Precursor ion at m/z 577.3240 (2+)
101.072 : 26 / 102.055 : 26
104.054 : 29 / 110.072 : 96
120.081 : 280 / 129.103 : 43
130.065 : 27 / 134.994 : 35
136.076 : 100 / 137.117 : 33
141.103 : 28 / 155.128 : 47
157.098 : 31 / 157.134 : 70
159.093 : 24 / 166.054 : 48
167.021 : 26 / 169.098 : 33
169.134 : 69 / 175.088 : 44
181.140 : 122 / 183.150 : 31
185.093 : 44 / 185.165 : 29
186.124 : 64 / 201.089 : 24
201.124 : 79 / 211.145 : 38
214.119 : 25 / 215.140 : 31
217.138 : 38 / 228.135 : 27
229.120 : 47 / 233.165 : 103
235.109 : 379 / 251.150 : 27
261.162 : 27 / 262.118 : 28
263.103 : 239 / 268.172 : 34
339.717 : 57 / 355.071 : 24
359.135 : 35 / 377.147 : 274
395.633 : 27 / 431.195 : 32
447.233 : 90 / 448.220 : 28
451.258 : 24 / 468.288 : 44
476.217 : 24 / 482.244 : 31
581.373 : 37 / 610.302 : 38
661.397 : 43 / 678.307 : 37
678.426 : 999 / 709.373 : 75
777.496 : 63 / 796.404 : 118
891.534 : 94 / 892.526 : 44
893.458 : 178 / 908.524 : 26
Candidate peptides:
- DFNVPLSISR(+6), 0.90
Mods: a heavy SILAC label on R10 | Formula: C45[13C]6H82N14O16 | Calculated monoisotopic mass: 1152.6235 Da | Matched intensity: 61% | Cleavages seen: 7 of 9 | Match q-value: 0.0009 | Residues the ladder does not order: D1-F2, S7-I8
Peaks accounted for:
181.140	y1+
268.172	y2+
468.288	y4+
581.373	y5+
678.426	y6+
339.717	y6++
777.496	y7+
891.534	y8+
263.103	b2+
377.147	b3+
476.217	b4+
451.258	y4-NH3+
661.397	y6-NH3+
359.135	b3-H2O+
235.109	a2+
448.220	a4+
183.150	int. PL-CO
186.124	int. NV-CO
201.124	int. LS
211.145	int. PL
214.119	int. NV
262.118	int. FN
120.081	F immonium

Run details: Species of origin: Homo sapiens. Recorded for this sample: strain: SNU-16; material: cells; health: stomach cancer; fraction: fraction 6. Protein cleavage by trypsin. The instrument was Q Exactive, and the fragmentation method was HCD.